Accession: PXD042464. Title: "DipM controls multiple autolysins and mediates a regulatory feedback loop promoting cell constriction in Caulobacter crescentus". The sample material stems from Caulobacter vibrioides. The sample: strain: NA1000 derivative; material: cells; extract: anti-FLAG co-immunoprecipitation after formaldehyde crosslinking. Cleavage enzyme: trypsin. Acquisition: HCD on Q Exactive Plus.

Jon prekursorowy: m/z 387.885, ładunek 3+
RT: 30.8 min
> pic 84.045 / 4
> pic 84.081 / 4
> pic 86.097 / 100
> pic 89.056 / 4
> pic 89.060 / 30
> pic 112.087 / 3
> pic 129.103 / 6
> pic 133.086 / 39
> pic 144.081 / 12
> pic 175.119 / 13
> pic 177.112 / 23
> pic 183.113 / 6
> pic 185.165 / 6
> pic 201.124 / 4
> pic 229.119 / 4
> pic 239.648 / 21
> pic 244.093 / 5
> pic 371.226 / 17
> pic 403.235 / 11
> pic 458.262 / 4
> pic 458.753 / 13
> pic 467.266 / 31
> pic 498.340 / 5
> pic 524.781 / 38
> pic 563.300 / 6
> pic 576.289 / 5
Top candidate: LDQVLDRFR
Reliability: confident, 99%
Not ruled out: nothing close
Modifications: none
Chemical formula: C51H84N16O15
Explained intensity: 62%
Organism: Caulobacter vibrioides
Residues the ladder does not order: V4-D6, R7-F8
What each peak is: imm. Q-NH3 at 84.05, imm. L/I at 86.10, imm. R-NH3 at 112.09, y1 at 175.12, a2 at 201.12, b2 at 229.12, y3^2 at 239.65, int DQ at 244.09, y6^2 at 403.24, y7-H2O^2 at 458.26, y7-NH3^2 at 458.75, y7^2 at 467.27, y8^2 at 524.78, y4-NH3 at 576.29